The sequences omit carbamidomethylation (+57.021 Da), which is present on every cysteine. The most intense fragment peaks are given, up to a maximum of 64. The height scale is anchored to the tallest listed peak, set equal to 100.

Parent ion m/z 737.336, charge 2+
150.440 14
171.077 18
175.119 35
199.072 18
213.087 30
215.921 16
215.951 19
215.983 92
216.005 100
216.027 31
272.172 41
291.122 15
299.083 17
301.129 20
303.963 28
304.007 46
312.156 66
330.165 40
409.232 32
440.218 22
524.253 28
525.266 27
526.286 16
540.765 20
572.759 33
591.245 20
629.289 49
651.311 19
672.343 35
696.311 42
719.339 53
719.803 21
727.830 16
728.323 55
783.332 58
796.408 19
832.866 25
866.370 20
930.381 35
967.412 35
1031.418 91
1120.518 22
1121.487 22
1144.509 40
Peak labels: 175.119 = y1 +R; 272.172 = y2 +P; 409.232 = y3 +H; 524.253 = y4 +D; 696.311 = y6 +GD; 783.332 = y7 +S; 930.381 = y8 +M[+15.9949]; 1031.418 = y9 +T; 1144.509 = y10 +I; 572.759 = y10 2+; 330.165 = b3 +ETV; 866.370 = y8-CH4SO; 213.087 = b2-H2O; 312.156 = b3-H2O; 526.286 = b5-H2O; 728.323 = p-H2O 2+
Peptide call: ETVITM[+15.9949]SGDDHPR
Probability correct: 0.99
Other possibilities: -
Molecular formula: C59H96N18O24S
Calculated mass: 1472.6566 Da
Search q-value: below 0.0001
Taxon: Bos taurus
Observed mass: 1472.657 Da
Residues whose order the peaks leave open: E1-V3, G8-D9

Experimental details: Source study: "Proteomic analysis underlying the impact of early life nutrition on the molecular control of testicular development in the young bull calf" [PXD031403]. Sample source (organism): Bos taurus. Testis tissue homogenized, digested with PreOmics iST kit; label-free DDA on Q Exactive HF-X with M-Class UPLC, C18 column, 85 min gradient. Experimental condition: material: testes parenchyma. Enzyme used for proteolysis: trypsin. Precursors were fragmented using HCD.